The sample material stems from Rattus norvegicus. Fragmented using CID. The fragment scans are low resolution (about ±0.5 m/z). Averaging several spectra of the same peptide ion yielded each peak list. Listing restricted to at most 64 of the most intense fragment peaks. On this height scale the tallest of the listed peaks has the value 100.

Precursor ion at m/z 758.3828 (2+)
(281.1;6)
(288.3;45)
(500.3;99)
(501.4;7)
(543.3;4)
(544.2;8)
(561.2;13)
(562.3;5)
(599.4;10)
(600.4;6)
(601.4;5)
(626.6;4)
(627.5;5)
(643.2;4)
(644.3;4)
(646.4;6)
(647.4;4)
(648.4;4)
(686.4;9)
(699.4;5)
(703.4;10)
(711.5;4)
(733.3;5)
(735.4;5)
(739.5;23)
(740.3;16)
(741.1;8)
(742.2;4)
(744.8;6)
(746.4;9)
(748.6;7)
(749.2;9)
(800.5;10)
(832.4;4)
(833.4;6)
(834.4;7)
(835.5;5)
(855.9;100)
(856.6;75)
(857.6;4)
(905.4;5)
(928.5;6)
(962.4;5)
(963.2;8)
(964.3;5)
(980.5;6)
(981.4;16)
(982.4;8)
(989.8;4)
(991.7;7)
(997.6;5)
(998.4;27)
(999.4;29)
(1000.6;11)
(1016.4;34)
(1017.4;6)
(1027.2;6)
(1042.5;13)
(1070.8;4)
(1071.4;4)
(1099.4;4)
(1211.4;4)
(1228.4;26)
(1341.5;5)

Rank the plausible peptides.
LGCSLNQNSVPDIR [0.99]

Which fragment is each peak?
500.3 is y(4); 288.3 is y(2); 1016.4 is b(10); 999.4 is b(10)-NH3; 998.4 is b(10)-H2O; 1228.4 is b(12); 1042.5 is y(9); 1000.6 is b(10)-NH3 iso1; 800.5 is y(7); 599.4 is y(5); 749.2 is p-H2O²⁺; 686.4 is y(6); 501.4 is y(4) iso1; 928.5 is y(8); 1017.4 is b(10) iso1; 699.4 is b(7)-NH3; 1341.5 is b(13)

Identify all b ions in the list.
b10, b12 and b13.